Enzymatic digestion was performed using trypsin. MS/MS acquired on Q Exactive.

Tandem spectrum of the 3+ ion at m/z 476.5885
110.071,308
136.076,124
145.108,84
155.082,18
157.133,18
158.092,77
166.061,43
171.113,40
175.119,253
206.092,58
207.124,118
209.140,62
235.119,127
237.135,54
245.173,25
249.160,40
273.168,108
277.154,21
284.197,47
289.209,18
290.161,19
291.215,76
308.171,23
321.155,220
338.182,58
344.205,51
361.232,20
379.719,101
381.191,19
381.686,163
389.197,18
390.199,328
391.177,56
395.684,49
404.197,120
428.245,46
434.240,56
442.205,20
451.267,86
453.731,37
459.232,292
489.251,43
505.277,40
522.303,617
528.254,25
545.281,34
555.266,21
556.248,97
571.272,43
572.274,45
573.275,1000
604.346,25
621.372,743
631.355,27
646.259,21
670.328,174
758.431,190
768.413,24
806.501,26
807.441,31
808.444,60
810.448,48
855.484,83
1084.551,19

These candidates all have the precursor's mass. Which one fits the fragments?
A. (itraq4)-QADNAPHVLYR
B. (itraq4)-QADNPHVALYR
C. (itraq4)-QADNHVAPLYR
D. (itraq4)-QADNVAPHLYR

(itraq4)-QADNPHVALYR, choice B. Ion matches (b and y): 11 for A, 18 for B, 11 for C and 11 for D.

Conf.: confident, 99%
Identified fragments: y1 at 175.119, y2 at 338.182, y3 at 451.267, y4 at 522.303, y5 at 621.372, y6 at 758.431, y6^2+ at 379.719, y7 at 855.484, y7^2+ at 428.245, y9 at 1084.551, b1 at 273.168, b2 at 344.205, b3 at 459.232, b4 at 573.275, b5 at 670.328, b6^2+ at 404.197, b7^2+ at 453.731, b8^2+ at 489.251, y1-NH3 at 158.092, y2-NH3 at 321.155, y3-NH3 at 434.240, y4-NH3 at 505.277, y5-NH3 at 604.346, b3-NH3 at 442.205, b4-H2O at 555.266, b4-NH3 at 556.248, b6-NH3^2+ at 395.684, a1 at 245.173, a4 at 545.281, internal VA at 171.113, internal PH-CO at 207.124, internal HV-CO at 209.140, internal PH at 235.119, internal HV at 237.135, internal LY-CO at 249.160, internal LY at 277.154, internal VAL at 284.197, internal HVA at 308.171, imm(H) at 110.071, imm(Y) at 136.076, tag ion at 145.108